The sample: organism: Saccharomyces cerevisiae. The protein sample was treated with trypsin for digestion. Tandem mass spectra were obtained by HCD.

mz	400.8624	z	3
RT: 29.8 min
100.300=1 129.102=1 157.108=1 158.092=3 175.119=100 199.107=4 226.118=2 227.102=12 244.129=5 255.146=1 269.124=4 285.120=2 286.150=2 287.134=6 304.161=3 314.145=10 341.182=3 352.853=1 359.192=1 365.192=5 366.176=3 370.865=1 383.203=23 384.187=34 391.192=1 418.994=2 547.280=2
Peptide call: RGHDSTGVTDR
Chance of being right: 90%
Molecular formula: C46H77N19O19 | Measured neutral mass: 1199.565 Da
Assigned peaks:
mz,ion
157.108,y1-18
158.092,y1-17
175.119,y1
359.192,int(TGVT)
391.192,y3
547.280,y5